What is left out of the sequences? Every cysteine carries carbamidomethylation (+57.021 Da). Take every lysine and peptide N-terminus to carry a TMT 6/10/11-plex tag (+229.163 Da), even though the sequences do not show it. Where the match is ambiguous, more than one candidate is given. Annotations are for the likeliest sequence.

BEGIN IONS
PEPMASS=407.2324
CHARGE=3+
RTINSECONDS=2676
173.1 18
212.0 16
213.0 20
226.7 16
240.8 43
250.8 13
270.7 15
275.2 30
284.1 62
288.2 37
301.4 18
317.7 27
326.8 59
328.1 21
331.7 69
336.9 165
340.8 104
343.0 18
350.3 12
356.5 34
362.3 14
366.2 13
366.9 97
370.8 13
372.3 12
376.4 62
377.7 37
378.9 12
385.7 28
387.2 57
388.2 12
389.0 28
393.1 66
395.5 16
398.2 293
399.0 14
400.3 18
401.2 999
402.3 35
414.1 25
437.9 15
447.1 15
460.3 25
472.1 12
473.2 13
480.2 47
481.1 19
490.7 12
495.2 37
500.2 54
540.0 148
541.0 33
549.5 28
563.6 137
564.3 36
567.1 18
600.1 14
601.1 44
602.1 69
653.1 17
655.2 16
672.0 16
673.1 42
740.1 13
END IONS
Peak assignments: y3 +MSR (393.1), y4 +F (540.0), b2 +LH (480.2), b4^2+ +SL (340.8), b5^2+ +F (414.1), parent-H2O^3+ (401.2), b2 M+1 (481.1), y4 M+1 (541.0)
Suggested sequence: LHSLFMSR, 0.90
Mods: only the fixed ones
Calculated monoisotopic mass: 1218.6746 Da
Error: +0.6 ppm
Bonds covered: 3 of 7
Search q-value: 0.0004
Measured neutral mass: 1218.675 Da

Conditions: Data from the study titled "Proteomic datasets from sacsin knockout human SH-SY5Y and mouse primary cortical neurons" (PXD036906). The sample material stems from Mus musculus. The digestion used trypsin. Acquired with CID fragmentation. Fragment masses are of low resolution, good to about 0.5 m/z.